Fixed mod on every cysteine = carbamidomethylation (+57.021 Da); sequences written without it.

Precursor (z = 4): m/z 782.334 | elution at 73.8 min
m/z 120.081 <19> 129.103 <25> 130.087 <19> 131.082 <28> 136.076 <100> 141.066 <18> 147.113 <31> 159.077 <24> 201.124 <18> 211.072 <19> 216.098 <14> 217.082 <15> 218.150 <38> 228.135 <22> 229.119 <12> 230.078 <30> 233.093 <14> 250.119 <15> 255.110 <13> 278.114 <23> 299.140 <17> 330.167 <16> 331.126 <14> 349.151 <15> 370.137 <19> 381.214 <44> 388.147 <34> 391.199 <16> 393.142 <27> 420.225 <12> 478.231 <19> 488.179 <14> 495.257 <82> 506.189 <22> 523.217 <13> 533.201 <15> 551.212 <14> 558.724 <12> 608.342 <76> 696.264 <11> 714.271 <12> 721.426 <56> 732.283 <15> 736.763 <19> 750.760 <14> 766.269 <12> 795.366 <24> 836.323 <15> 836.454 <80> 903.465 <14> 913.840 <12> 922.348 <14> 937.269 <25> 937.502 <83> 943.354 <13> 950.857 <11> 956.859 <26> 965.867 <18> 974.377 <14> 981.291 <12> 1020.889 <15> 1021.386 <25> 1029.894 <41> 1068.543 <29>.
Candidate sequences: {"GTNDYYNDPNGNHLTESQMTDLINYAK, carrying a calcium ion in place of two protons (+37.947 Da) at an undetermined site": 0.90}
Observed mass: 3125.307 Da
Fragment assignments: 129.103 [y1-H2O], 130.087 [y1-NH3], 131.082 [a2], 136.076 [immonium Y], 141.066 [b2-H2O], 147.113 [y1], 159.077 [b2], 201.124 [y2-NH3], 216.098 [int(TN)], 217.082 [int(ES)], 218.150 [y2], 228.135 [int(IN)], 229.119 [int(DL)], 230.078 [int(ND)], 250.119 [int(YN-CO)], 255.110 [b3-H2O], 278.114 [int(YN)], 330.167 [int(TDL)], 331.126 [int(TND)], 349.151 [int(NYA)], 370.137 [b4-H2O], 381.214 [y3], 388.147 [b4], 391.199 [int(INY)], 393.142 [int(NDY)], 478.231 [y4-NH3], 495.257 [y4], 523.217 [a5], 533.201 [b5-H2O], 551.212 [b5], 608.342 [y5], 696.264 [b6-H2O], 714.271 [b6], 721.426 [y6], 750.760 [b13++], 836.454 [y7], 913.840 [b16-NH3++], 922.348 [b16++], 937.502 [y8], 956.859 [b17-H2O++], 965.867 [b17++], 981.291 [b8], 1020.889 [b18-H2O++], 1021.386 [b18-NH3++], 1029.894 [b18++], 1068.543 [y9]

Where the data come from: Proteins were cut into peptides with trypsin. Precursors were fragmented using HCD; instrument: Orbitrap Fusion Lumos.